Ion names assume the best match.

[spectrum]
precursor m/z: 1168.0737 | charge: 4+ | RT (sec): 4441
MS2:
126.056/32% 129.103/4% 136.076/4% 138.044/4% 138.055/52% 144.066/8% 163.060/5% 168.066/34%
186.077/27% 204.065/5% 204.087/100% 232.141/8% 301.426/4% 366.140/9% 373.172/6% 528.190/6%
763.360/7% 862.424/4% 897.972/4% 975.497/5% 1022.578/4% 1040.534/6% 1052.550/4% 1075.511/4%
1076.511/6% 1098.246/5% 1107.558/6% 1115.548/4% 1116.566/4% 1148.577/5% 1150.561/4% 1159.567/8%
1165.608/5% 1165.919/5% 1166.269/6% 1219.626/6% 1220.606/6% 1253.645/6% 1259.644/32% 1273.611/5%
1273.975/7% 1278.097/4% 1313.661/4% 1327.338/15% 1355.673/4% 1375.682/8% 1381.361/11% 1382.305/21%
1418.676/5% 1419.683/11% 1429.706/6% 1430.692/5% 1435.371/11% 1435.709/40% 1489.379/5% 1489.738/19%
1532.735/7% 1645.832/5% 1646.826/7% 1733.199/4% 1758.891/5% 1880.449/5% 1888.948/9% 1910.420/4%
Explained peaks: oxonium HexNAc at 204.087 | oxonium HexNAc fragment at 138.055 | Y4+++ M+1 at 1435.709 | oxonium HexNAc-2H2O at 168.066 | Y1+++ at 1259.644 | oxonium HexNAc-H2O at 186.077 | Y2+++ at 1327.338 | Y4+++ at 1435.371 | Y3+++ at 1381.361 | oxonium HexHexNAc at 366.140 | Y1++ at 1888.948 | oxonium HexNAc fragment at 144.066 | y2 at 232.141 | y7 at 763.360 | b4 at 373.172 | oxonium Hex2HexNAc at 528.190 | y19++ at 1040.534 | Y5+++ at 1489.379 | y9 at 975.497 | y17++ at 897.972 | y8 at 862.424
Peptide call: EGSVIPTQRPN(+1095.40)TTLWVSSGQPLHLIVSLSEDGR, 0.90
Modifications: an N-glycan of composition HexNAc3Hex3 on N11
Molecular formula: C198H322N48O81
Monoisotopic mass: 4668.2553 Da
Precursor error: +2.2 ppm
Intensity explained: 58%
Bond coverage: 7 of 32
Protein match: Lysosomal alpha-glucosidase isoform X1 (gaa2, A0A8M3AXU8)
Organism: Danio rerio
Order not fixed by the main ion series: E1-V4, I5-L14, W15-V16, S17-L24, S27-D31, G32-R33

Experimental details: This one is from Danio rerio. Experimental condition: material: gastrointestinal tract. The proteins were cleaved with trypsin. MS2 spectra: HCD, acquired on Q Exactive HF.